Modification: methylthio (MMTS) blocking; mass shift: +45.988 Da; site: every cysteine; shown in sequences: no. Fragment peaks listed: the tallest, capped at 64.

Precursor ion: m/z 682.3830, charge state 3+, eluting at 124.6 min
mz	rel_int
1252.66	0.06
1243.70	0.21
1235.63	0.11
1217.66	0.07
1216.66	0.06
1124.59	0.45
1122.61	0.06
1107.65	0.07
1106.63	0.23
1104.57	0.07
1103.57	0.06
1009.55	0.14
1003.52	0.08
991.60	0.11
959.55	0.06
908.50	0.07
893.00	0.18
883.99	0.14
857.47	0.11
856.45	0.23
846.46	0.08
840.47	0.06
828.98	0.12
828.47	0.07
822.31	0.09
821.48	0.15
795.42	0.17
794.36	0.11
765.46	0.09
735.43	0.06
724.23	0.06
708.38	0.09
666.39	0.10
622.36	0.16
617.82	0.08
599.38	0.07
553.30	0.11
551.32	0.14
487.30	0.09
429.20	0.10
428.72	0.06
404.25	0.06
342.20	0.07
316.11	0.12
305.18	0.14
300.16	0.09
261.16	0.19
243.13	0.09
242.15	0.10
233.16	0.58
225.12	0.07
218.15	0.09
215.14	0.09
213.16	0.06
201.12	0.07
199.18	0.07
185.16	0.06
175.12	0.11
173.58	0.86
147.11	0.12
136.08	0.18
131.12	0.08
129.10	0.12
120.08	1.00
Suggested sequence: FLEGELIHDLLTIFVSAK
P(correct): 99%
Competing matches: none found
Formula: C97H153N21O27
Theoretical neutral mass: 2044.1245 Da
Mass error: +1.3 ppm
Bond coverage: 11 of 17
Species: Mus musculus
Precursor neutral mass: 2044.127 Da
Residues the ladder does not order: F1-L2, G4-E5, D9-L11, T12-I13
Ion assignments: 120.08 immonium F | 129.10 y1-H2O | 147.11 y1 | 201.12 y2-NH3 | 218.15 y2 | 233.16 a2 | 261.16 b2 | 300.16 int LEG | 305.18 y3 | 316.11 int EGE | 342.20 int DLL | 404.25 y4 | 429.20 int LEGE | 487.30 y9-H2O(2+) | 551.32 y5 | 622.36 y11(2+) | 735.43 y13(2+) | 765.46 y7 | 828.47 y15(2+) | 828.98 y15(2+) 13C | 883.99 y16-H2O(2+) | 893.00 y16(2+) | 1106.63 y10 | 1243.70 y11

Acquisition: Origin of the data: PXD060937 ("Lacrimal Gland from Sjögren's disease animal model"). organism=Mus musculus. The sample: material: lacrimal gland; strain: NOR/LtJ (NOD-derived); health: Sjögren's disease model (dry eye); time: 38 weeks of age; extract: urea lysate, S-Trap tryptic digest. Cleaved with trypsin. The measurements used Orbitrap Fusion ETD as the mass spectrometer and HCD for fragmentation.